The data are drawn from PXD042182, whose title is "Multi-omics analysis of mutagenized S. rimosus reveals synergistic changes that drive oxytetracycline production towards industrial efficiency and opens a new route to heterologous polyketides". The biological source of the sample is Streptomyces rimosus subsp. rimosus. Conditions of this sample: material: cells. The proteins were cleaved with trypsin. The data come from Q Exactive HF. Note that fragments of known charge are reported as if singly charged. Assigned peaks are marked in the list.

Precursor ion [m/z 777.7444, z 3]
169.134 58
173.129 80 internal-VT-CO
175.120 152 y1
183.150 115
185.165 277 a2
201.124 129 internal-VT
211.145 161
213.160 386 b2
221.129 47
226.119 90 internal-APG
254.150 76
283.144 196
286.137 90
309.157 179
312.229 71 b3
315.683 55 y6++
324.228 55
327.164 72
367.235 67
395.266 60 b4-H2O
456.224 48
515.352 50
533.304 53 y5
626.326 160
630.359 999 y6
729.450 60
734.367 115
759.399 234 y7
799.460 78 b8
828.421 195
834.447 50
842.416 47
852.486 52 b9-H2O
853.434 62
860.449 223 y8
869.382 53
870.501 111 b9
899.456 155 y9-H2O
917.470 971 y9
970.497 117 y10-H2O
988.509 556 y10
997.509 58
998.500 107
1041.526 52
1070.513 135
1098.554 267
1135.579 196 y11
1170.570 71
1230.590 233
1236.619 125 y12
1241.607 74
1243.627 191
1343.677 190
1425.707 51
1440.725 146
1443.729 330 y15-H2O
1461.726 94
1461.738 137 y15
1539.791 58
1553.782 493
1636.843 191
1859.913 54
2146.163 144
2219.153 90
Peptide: IVVTASLDAPGATFAGTEPTGTVR
Confidence: 99%
Formula: C102H167N27O35
Explained intensity: 55%
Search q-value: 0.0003
From protein: General stress protein 16U (yceD12, A0ABY3Z8U2)
Protein's organism: Streptomyces rimosus